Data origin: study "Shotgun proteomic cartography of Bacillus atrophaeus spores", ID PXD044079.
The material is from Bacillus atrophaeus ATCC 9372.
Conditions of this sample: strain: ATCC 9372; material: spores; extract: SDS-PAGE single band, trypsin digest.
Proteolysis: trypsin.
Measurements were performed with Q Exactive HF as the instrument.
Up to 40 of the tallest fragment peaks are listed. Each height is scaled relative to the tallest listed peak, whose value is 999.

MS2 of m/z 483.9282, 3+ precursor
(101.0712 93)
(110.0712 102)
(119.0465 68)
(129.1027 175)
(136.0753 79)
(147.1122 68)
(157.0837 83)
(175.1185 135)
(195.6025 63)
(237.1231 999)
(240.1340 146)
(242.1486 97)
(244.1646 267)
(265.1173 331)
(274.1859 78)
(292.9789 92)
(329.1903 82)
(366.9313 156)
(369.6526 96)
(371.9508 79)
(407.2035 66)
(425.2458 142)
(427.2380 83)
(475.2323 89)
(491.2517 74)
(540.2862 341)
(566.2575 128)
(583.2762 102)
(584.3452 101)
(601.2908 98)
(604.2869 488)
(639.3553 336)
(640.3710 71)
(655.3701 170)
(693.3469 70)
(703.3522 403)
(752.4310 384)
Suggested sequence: QDKAASPPATPAAPK
Estimated confidence: 99%
Modifications: none
Elemental formula: C63H104N18O21
Intensity explained: 30%
Backbone bonds with an ion: 7 of 14
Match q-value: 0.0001
Taxon: Bacillus atrophaeus
Precursor neutral mass: 1448.763 Da
Interpreted peaks: 147.1122 = y1 +K, 244.1646 = y2 +P, 242.1486 = y5²⁺ +PAA, 584.3452 = y6 +T, 655.3701 = y7 +A, 752.4310 = y8 +P, 425.2458 = y9²⁺ +P, 601.2908 = b6, 129.1027 = y1-H2O, 583.2762 = b6-H2O, 475.2323 = b10-H2O²⁺, 101.0712 = a1, 240.1340 = internal PAA